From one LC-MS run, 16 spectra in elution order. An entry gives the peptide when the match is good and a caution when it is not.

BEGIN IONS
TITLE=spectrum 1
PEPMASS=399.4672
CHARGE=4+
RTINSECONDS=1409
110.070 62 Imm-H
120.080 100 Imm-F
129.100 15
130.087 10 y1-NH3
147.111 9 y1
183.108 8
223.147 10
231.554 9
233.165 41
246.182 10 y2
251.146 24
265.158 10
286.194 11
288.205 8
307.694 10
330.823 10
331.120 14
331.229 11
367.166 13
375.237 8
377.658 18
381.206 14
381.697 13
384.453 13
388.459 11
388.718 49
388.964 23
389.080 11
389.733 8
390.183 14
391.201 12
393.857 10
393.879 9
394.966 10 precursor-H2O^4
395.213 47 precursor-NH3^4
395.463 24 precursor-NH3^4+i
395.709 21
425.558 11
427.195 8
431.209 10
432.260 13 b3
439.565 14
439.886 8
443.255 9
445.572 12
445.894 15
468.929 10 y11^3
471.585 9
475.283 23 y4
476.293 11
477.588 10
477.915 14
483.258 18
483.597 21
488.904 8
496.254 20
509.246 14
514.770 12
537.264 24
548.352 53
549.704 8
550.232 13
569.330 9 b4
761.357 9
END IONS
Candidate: [+43.0058]-FLKHWDHLTQVK (long shot); or FLK[+43.0058]HWDHLTQVK (long shot)
The fragments leave the site open.

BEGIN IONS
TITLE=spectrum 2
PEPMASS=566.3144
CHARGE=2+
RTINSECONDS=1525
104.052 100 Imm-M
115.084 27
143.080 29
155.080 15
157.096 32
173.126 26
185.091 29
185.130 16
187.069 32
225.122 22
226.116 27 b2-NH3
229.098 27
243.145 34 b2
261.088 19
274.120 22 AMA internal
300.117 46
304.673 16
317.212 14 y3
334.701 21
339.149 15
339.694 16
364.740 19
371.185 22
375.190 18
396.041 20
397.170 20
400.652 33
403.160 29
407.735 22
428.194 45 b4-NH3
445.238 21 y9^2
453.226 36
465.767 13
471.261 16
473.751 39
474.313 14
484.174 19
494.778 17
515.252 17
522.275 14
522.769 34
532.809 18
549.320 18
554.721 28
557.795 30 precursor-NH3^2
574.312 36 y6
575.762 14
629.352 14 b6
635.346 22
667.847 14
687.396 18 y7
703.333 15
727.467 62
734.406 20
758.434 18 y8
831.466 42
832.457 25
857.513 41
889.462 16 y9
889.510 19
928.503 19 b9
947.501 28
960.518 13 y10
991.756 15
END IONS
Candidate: K[+43.0058]AMAIADALGK (very likely); or [+43.0058]-KAMAIADALGK (long shot)
The fragments leave the site open.
Elemental formula: C48H86N14O15S | Residues the ladder does not order: D7-A8, G10-K11

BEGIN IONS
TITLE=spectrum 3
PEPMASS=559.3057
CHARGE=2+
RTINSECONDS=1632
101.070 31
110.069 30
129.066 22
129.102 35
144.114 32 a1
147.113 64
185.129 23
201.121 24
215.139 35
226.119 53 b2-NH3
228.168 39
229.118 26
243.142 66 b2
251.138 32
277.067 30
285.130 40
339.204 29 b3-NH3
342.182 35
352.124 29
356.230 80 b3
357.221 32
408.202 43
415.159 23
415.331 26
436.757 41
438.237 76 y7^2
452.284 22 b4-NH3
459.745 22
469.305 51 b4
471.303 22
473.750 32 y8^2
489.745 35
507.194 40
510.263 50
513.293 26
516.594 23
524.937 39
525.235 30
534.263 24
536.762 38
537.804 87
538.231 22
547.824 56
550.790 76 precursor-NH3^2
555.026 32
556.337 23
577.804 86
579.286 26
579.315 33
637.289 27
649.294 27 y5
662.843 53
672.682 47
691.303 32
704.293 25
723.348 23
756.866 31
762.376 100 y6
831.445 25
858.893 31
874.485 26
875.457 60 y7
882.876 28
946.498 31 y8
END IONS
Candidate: K[+43.0058]AILEDMVR (very likely)
Elemental formula: C47H84N14O15S | Residues the ladder does not order: E5-R9

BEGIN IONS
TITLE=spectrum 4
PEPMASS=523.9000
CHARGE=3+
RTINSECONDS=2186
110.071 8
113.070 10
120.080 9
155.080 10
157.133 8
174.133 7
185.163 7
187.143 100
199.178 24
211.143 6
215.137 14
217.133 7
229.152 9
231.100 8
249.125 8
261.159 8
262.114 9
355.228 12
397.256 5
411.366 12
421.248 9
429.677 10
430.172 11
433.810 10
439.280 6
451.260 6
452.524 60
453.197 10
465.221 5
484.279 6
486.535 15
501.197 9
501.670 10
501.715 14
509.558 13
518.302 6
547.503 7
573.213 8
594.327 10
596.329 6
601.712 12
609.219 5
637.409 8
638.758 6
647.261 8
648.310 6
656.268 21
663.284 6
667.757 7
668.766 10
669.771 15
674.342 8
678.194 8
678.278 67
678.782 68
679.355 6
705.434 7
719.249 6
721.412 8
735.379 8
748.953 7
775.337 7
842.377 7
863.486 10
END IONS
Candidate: no peptide assigned

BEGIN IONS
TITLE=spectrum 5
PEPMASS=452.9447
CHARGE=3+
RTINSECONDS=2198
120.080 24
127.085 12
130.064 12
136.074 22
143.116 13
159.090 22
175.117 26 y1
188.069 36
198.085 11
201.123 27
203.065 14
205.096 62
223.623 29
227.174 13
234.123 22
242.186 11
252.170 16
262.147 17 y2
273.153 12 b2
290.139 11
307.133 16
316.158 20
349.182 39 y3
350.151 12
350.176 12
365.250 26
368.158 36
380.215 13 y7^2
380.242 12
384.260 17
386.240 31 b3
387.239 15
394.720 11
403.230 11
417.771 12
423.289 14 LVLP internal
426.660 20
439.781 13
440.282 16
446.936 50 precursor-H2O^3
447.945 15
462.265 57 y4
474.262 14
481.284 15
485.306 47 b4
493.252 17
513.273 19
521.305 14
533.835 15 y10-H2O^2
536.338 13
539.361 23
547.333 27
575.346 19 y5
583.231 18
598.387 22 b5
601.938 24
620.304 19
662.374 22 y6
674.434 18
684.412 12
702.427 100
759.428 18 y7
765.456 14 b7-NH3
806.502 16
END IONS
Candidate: [+43.0058]-TKLVLPSLISSR (toss-up); or TK[+43.0058]LVLPSLISSR (long shot)
The fragments leave the site open.
Protein: Methanethiol oxidase (SELENBP1, Q13228) | Position in protein: 92-103

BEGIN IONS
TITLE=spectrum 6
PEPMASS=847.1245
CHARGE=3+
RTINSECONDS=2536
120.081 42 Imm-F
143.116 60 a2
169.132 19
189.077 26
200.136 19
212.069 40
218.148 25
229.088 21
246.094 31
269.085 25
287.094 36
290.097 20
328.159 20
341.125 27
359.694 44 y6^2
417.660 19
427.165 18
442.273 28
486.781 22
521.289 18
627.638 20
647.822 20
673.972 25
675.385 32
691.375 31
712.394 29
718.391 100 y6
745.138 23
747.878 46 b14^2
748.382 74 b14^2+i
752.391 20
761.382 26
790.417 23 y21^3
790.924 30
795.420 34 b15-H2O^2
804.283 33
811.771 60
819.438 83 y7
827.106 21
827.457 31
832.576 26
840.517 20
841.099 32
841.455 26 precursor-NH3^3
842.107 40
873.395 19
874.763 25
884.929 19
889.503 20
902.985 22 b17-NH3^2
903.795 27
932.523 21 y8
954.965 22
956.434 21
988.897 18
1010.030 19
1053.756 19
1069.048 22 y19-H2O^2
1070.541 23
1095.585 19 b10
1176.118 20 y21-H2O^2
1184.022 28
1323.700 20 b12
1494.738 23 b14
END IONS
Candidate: GITLHPELFSIDNGLLTPTMKAK[+43.0058] (long shot); or GITLHPELFSIDNGLLTPTMK[+43.0058]AK (long shot)
The fragments leave the site open.

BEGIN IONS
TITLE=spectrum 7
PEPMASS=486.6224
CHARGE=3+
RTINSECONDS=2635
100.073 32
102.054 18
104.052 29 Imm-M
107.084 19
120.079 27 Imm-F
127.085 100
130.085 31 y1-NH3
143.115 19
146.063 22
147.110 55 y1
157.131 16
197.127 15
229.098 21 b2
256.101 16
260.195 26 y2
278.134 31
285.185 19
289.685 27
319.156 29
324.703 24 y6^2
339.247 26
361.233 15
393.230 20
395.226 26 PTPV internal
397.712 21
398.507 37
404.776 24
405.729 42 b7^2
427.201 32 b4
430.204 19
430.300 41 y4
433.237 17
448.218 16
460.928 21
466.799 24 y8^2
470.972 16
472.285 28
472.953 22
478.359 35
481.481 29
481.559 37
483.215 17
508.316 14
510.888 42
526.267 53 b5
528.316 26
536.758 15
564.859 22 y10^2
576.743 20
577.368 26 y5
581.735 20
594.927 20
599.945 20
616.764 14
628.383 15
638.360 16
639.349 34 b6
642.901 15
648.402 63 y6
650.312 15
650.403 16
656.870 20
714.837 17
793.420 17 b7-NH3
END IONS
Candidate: MPTPVIK[+43.0058]AFGILK (very likely)
Elemental formula: C69H116N16O16S | Protein: Fumarate hydratase, mitochondrial (FH, P07954) | Position in protein: 88-100 | Residues the ladder does not order: M1-P2, G10-I11

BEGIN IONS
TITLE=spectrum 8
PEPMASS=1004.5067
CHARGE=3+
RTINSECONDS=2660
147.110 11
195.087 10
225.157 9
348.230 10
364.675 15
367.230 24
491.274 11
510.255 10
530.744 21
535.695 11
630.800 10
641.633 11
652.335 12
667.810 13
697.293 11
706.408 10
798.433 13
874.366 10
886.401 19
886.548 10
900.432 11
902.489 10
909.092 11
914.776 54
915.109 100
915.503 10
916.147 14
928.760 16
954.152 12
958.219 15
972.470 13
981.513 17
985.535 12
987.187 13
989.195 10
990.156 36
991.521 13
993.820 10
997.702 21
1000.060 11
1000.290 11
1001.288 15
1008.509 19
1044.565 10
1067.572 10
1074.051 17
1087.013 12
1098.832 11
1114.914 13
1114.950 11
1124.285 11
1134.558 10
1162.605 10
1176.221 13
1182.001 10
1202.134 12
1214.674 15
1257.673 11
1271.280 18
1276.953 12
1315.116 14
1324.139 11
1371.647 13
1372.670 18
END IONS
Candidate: unassigned

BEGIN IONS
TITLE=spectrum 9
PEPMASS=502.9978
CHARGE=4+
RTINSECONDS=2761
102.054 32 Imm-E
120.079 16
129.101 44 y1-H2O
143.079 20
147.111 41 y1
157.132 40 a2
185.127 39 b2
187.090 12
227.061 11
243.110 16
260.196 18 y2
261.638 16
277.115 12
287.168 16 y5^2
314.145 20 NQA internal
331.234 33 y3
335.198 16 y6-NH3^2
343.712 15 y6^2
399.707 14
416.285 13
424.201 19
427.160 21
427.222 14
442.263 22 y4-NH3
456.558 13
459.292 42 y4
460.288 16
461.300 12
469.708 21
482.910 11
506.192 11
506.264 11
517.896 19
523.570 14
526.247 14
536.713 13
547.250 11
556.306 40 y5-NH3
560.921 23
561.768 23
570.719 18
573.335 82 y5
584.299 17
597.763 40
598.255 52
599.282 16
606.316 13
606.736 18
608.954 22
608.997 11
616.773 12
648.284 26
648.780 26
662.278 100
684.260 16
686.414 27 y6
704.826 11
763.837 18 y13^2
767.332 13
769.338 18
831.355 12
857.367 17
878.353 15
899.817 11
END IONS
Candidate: ALNALC[+57.0215]DGLIDELNQALK plus a calcium ion in place of two protons (+37.947 Da), site not determined (toss-up)

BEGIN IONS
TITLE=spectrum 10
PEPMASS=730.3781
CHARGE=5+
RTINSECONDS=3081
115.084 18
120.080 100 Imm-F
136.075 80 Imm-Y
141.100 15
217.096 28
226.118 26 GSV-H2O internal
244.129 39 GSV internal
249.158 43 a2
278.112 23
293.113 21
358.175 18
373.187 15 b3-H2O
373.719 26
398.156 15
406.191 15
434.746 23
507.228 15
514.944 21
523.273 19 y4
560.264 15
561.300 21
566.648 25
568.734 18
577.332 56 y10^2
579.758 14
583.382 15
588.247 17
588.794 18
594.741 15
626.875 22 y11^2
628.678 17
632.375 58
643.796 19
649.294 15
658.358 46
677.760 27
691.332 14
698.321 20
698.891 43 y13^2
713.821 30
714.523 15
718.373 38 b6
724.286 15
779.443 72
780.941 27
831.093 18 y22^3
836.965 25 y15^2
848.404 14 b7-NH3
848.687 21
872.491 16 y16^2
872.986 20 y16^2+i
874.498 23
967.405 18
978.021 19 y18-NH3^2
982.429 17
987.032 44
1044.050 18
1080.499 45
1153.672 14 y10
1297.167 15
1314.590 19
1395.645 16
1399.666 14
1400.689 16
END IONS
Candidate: LYNLDVFQYELYNPMALYGSVPVLLAHNPHR via the M+1 peak (toss-up); or LYNLDVFQYELYN[+0.9840]PMALYGSVPVLLAHNPHR (long shot)

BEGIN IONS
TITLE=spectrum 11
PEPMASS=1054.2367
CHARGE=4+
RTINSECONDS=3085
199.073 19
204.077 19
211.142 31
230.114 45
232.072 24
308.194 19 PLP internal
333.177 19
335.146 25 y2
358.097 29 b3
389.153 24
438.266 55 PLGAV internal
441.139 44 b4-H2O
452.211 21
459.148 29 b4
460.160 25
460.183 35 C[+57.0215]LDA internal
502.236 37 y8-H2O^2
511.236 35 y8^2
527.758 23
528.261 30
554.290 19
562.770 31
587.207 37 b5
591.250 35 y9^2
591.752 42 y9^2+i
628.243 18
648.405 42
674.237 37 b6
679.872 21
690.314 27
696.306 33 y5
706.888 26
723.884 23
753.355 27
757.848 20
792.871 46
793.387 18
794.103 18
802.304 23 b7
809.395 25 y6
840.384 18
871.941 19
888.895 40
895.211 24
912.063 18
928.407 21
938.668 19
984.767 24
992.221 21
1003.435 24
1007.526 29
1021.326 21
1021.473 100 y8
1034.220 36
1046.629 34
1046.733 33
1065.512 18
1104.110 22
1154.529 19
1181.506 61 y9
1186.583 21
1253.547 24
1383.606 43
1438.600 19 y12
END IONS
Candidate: C[+39.9949]DVTQSQPLGAVPLPPADC[+57.0215]VLSTLC[+57.0215]LDAAC[+57.0215]PDLPTYC[+57.0215]R (toss-up)

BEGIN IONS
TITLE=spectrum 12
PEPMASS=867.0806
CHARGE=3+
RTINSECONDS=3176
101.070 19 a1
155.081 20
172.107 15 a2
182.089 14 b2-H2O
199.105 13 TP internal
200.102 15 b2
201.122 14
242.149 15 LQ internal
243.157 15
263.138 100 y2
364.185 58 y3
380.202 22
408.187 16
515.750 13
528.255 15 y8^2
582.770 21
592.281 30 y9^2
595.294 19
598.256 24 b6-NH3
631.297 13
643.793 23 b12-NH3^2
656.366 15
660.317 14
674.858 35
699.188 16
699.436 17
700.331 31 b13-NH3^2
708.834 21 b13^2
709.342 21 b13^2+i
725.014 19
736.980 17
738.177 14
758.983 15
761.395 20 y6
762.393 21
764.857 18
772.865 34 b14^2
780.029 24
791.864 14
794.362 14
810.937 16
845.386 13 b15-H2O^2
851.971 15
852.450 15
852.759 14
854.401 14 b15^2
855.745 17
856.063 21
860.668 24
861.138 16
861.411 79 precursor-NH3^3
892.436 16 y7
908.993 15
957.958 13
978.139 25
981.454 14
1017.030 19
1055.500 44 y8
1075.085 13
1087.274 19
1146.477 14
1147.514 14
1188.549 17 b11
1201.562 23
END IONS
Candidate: QAGSDRPFTLDDLQYMIFHTPF (very likely)
Elemental formula: C119H171N29O35S | Protein: Hydroxymethylglutaryl-CoA synthase, mitochondrial (HMGCS2, P54868) | Position in protein: 283-304 | Specificity: one end was not made by the enzyme | Residues the ladder does not order: Q1-A2, G3-D11, D12-L13, I17-H19, P21-F22

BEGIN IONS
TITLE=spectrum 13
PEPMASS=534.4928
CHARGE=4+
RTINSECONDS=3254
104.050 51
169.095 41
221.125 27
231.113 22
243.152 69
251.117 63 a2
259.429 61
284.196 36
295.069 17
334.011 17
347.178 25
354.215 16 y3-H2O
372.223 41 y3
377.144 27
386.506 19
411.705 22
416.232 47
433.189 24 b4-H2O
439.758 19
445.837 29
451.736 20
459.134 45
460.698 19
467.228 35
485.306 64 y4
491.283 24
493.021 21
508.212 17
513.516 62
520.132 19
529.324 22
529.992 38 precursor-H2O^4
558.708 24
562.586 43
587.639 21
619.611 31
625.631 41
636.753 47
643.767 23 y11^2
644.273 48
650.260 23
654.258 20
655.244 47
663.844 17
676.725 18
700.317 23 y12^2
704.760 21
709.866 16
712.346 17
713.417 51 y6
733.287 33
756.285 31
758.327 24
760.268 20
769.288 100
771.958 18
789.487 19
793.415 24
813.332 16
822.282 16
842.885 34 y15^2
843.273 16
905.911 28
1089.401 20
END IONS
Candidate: MFTAGIDLMDMASDILQPK with a calcium ion in place of two protons (+37.947 Da); the site is not settled (toss-up)

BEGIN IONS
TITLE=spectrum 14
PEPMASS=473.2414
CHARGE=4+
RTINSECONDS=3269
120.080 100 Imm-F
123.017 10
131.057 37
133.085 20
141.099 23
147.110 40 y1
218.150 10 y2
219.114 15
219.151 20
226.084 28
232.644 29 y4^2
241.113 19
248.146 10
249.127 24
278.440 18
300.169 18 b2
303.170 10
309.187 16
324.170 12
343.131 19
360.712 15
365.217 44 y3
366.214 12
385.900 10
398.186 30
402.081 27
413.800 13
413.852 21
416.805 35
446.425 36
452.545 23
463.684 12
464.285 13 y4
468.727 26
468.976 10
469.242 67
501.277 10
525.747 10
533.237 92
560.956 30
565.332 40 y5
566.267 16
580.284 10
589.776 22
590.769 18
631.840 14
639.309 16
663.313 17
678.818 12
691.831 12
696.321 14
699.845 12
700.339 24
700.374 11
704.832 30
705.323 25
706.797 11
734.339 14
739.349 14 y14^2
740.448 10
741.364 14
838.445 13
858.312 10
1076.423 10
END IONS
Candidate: LWISNGGLADIFTVFAK, carrying a calcium ion in place of two protons (+37.947 Da) at an undetermined site (toss-up)

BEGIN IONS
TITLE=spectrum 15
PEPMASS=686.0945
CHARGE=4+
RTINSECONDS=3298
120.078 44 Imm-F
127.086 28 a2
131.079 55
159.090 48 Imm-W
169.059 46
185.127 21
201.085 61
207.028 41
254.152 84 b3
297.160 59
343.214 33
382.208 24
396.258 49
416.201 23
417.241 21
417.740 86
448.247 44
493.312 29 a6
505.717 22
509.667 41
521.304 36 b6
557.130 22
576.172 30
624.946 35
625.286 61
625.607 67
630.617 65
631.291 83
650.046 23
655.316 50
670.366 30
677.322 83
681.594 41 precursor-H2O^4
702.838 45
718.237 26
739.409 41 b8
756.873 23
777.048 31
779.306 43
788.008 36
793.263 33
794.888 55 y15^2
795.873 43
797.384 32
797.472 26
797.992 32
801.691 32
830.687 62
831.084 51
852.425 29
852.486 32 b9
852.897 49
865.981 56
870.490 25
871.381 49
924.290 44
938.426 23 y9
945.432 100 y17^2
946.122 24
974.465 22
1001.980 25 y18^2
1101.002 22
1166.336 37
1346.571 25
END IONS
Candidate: GPVVPAFALWDGELLTHSGLEVPEGL with a potassium ion in place of a proton (+37.956 Da); the site is not settled (toss-up)

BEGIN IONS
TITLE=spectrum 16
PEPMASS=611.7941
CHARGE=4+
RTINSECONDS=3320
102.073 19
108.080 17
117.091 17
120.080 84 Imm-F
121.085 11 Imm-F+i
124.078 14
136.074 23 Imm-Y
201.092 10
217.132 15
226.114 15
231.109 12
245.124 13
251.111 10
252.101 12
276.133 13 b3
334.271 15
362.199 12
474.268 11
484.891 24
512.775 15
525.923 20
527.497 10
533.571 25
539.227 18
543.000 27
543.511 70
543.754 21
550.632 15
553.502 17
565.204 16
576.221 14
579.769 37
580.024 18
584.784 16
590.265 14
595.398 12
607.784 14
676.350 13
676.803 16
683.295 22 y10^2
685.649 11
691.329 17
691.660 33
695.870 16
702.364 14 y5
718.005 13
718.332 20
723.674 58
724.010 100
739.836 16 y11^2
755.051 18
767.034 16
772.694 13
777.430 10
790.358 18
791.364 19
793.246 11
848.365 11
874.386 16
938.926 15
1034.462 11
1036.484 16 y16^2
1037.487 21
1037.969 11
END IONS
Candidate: GAFPPVWNPIAYLDYNNLWR plus a potassium ion in place of a proton (+37.956 Da), site not determined (long shot)

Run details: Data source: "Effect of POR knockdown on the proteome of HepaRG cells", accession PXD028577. Organism(s): Homo sapiens. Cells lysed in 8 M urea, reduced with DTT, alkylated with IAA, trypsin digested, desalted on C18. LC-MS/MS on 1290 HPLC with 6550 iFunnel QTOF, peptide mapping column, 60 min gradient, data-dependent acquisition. Digested with trypsin. Tandem mass spectra were obtained on 6550 iFunnel Q-TOF LC/MS.